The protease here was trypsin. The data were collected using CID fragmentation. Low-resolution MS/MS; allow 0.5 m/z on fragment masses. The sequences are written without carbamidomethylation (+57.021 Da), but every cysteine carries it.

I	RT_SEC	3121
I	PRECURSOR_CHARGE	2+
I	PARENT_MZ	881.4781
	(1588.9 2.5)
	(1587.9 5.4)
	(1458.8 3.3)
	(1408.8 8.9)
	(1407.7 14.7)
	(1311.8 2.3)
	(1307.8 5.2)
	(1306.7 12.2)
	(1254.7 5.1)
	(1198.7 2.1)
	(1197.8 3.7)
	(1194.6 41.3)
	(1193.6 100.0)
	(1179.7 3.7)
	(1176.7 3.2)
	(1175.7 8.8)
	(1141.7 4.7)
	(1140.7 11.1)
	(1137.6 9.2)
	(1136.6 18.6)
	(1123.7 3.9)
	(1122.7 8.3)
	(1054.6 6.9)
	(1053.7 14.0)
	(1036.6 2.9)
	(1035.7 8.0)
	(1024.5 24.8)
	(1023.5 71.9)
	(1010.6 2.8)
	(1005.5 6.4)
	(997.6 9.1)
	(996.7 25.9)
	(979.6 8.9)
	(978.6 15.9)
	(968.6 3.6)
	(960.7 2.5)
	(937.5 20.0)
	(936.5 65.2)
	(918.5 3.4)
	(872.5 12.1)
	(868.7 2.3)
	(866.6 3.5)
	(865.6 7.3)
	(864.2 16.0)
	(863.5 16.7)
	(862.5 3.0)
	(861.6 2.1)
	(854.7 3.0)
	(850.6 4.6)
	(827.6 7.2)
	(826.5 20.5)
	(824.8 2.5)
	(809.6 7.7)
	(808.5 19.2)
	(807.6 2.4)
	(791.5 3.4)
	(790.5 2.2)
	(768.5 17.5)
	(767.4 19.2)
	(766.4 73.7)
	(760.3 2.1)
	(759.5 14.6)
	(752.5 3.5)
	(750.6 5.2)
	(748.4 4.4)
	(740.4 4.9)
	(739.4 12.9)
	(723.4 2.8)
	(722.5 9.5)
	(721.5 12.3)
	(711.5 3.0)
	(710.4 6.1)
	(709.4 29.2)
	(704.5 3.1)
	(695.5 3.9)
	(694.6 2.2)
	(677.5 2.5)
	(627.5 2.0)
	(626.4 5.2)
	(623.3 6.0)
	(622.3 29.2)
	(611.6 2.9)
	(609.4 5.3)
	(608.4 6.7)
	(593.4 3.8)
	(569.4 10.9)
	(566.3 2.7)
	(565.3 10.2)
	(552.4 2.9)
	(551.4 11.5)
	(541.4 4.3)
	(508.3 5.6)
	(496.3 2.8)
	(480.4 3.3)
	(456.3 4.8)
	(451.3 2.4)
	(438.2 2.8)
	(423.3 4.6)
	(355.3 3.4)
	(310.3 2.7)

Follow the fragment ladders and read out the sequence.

Precursor at m/z 881.4781 and 2+, hence neutral mass 1760.942 Da.

y series read C-terminus first; origin at water plus a proton (19.018):
y(n) 451.3: +432.3 = residues left unassigned
y(n) 508.3: +57.0 = G
y(n) 565.3: +57.0 = G
y(n) 622.3: +57.0 = G
y(n) 709.4: +87.1 = S
y(n) 766.4: +57.0 = G
y(n) 936.5: +170.1 = a gap that may be A + V, or G + L/I (this step gives no order)
y(n) 1023.5: +87.0 = S
y(n) 1136.6: +113.1 = L/I
y(n) 1193.6: +57.0 = G
y(n) 1306.7: +113.1 = L/I
y(n) 1407.7: +101.0 = T
Gap from the last y ion to MH+: 354.2 = residues left unassigned

b ions read from the N-terminal end; the starting point is a proton (1.007):
b(n) 355.3: +354.3 = residues left unassigned
b(n) 456.3: +101.0 = T
b(n) 569.4: +113.1 = L/I
b(n) 626.4: +57.0 = G
b(n) 739.4: +113.0 = L/I
b(n) 826.5: +87.1 = S
b(n) 996.7: +170.2 = a gap that may be A + V, or G + L/I (this step gives no order)
b(n) 1053.7: +57.0 = G
b(n) 1140.7: +87.0 = S
b(n) 1197.8: +57.1 = G
b(n) 1254.7: +56.9 = G
b(n) 1311.8: +57.1 = G
b(n) 1458.8: +147.0 = F
b(n) 1587.9: +129.1 = E
From the final b ion to the whole peptide (MH+ minus water): 156.0 = R

Result: [354.3]TLGLS[170.2]GSGGGFER, incomplete where a mass is shown. Leu and Ile weigh the same, so both are written L.

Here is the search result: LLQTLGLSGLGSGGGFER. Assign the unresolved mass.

The gap of 354.3 is LLQ, calculated 354.227.
The gap of 170.2 is GL, calculated 170.106.
The whole peptide comes to 1760.942 Da, against 1760.942 measured.

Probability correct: 99%
Interpreted peaks:
m/z 1193.6: y13
m/z 766.4: y8
m/z 1023.5: y11
m/z 936.5: y10
m/z 1194.6: y13+i
m/z 622.3: y6
m/z 709.4: y7
m/z 996.7: b10
m/z 1024.5: y11+i
m/z 826.5: b8
m/z 937.5: y10+i
m/z 767.4: y8+i
m/z 808.5: b8-H2O
m/z 1136.6: y12
m/z 978.6: b10-H2O
m/z 1407.7: y15
m/z 759.5: y16-H2O(2+)
m/z 1053.7: b11
m/z 739.4: b7
m/z 721.5: b7-H2O
m/z 1306.7: y14
m/z 872.5: parent-H2O(2+)
m/z 551.4: b5-H2O
m/z 1140.7: b12
m/z 569.4: b5
m/z 565.3: y5
m/z 1137.6: y12+i
m/z 997.6: b10+i
m/z 1408.8: y15+i
m/z 1175.7: y13-H2O
m/z 1122.7: b12-H2O
m/z 1035.7: b11-H2O
m/z 865.6: b9-H2O
m/z 827.6: b8+i
m/z 1054.6: b11+i
m/z 608.4: b6-H2O
m/z 1005.5: y11-H2O
m/z 710.4: y7+i
m/z 623.3: y6+i
m/z 508.3: y4
m/z 1587.9: b17
m/z 626.4: b6
m/z 1307.8: y14+i
m/z 1254.7: b14
m/z 740.4: b7+i
m/z 456.3: b4
m/z 1141.7: b12+i
m/z 748.4: y8-H2O
m/z 541.4: a5
m/z 1197.8: b13
m/z 1179.7: b13-H2O
m/z 918.5: y10-H2O
m/z 355.3: b3
m/z 1458.8: b16
m/z 704.5: y15(2+)
m/z 862.5: y9-NH3
m/z 438.2: b4-H2O
m/z 566.3: y5+i
m/z 1588.9: b17+i
m/z 451.3: y3
m/z 1311.8: b15
m/z 1198.7: b13+i
m/z 627.5: b6+i